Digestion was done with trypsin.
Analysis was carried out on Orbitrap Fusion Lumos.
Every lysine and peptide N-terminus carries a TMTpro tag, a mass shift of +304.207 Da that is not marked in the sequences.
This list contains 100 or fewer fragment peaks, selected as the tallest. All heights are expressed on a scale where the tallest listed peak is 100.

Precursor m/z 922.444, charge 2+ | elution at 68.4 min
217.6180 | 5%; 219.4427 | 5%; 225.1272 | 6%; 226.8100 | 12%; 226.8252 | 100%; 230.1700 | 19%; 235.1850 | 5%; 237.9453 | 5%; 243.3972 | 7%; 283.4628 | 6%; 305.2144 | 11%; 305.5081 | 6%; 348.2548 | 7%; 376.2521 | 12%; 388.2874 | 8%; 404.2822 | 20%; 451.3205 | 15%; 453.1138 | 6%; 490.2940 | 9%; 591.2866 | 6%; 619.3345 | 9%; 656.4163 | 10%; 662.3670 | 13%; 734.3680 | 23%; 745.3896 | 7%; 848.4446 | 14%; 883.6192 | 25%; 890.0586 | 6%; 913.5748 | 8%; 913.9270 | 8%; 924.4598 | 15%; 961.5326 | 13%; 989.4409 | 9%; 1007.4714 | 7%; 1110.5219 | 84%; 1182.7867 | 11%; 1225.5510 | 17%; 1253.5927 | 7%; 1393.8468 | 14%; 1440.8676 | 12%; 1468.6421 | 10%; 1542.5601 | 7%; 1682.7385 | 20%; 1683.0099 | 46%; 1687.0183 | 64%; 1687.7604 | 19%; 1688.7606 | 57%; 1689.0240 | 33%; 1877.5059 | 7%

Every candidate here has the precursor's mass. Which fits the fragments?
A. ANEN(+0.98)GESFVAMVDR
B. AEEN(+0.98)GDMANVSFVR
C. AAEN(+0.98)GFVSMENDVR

The answer is ANEN(+0.98)GESFVAMVDR, option A. Matches (b and y ions) = 11 for A, 2 for B and 2 for C.

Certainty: 99%
Assigned peaks:
intact tag	305.2144
a1+	348.2548
b1+	376.2521
b2+	490.2940
y5+	591.2866
b3+	619.3345
b4+	734.3680
parent-NH3++	913.9270
y8+	924.4598
b7-H2O+	989.4409
b7+	1007.4714
y10+	1110.5219
y11+	1225.5510
b9+	1253.5927
y13+	1468.6421